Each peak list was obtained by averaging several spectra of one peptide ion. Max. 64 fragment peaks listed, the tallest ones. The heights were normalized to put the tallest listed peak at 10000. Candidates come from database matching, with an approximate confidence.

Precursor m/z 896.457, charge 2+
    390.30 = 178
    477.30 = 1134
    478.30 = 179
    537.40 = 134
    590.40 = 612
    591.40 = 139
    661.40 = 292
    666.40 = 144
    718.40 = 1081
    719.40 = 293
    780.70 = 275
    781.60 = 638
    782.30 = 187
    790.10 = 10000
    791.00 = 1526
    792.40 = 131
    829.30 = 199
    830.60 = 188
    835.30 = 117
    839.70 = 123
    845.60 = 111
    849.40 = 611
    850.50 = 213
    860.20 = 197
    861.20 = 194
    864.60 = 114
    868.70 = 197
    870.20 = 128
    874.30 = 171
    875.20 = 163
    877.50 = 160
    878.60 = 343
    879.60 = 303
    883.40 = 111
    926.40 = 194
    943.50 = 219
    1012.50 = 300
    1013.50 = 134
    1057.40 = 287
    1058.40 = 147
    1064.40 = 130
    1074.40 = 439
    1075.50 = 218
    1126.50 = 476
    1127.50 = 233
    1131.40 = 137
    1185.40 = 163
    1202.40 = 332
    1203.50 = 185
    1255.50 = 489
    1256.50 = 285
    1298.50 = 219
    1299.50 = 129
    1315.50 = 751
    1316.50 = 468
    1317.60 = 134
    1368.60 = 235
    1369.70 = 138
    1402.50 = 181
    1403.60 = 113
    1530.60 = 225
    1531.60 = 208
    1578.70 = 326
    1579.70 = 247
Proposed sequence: NVPLLENYMGALSQSR - 99%
PTMs: none
Formula: C77H126N22O25S
Bond coverage: 11 of 15
Peak assignments: y14 2+ (790.10), y4 (477.30), y7 (718.40), b12 (1315.50), y5 (590.40), y8 (849.40), y11 (1255.50), y10 (1126.50), b12 iso1 (1316.50), b9 (1074.40), b11 (1202.40), y14 (1578.70), y9 (1012.50), y7 iso1 (719.40), y6 (661.40), b9-NH3 (1057.40), y11 iso1 (1256.50), y14 iso1 (1579.70), y12 (1368.60), y10 iso1 (1127.50), b14 (1530.60), b8 (943.50), b12-NH3 (1298.50), b9 iso1 (1075.50), y8 iso1 (850.50), b14 iso1 (1531.60), b11 iso1 (1203.50), y4 iso1 (478.30), b9-NH3 iso1 (1058.40), y5 iso1 (591.40), y12 iso1 (1369.70), y9 iso1 (1013.50), b12-NH3 iso1 (1299.50)

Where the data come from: Source organism: Rattus norvegicus. Ion dissociation was performed by CID. Fragment tolerance: 0.5 m/z.